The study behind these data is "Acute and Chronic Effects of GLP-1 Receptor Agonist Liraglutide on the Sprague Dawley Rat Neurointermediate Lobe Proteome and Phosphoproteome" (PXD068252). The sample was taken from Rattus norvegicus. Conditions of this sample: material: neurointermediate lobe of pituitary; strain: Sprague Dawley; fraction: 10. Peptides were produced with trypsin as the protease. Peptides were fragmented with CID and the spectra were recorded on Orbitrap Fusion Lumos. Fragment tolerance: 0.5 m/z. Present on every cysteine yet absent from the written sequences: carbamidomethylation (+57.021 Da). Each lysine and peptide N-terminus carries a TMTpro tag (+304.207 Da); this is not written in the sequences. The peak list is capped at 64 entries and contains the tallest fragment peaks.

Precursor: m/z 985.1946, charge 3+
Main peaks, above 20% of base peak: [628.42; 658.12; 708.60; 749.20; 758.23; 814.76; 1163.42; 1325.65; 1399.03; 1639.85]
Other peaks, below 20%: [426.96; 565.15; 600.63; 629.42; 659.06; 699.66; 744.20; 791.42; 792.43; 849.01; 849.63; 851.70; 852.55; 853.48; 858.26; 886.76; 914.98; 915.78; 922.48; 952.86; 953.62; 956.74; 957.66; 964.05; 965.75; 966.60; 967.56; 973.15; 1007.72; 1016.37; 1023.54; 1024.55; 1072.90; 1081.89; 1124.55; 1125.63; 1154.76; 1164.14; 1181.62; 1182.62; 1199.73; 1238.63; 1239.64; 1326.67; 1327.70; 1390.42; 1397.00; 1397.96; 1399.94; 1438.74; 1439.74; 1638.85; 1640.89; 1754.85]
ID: KDLYANTVLSGGSTM(+15.99)YPGIADR (99%)
Modifications: oxidation on M15; Molecular formula: C117[13C]14H211N29[15N]4O41S; Monoisotopic mass: 2952.5512 Da; Mass error: +3.6 ppm; Bonds covered: 8 of 21; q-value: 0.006; Measured neutral mass: 2952.562 Da; Residues whose order the peaks leave open: K1-D2, N6-G12, S13-M15, P17-D21
What each peak is: 1163.42 is b16++ | 628.42 is y6 | 426.96 is b2++ | 600.63 is b5++ | 1397.00 is b7-H2O | 965.75 is b3 | 565.15 is b4++ | 791.42 is y7 | 1390.42 is b21++ | 1397.96 is b7-H2O iso1 | 629.42 is y6 iso1 | 1154.76 is b16-H2O++ | 792.43 is y7 iso1 | 1199.73 is b5 | 966.60 is b3 iso1 | 914.98 is b12++ | 1754.85 is y17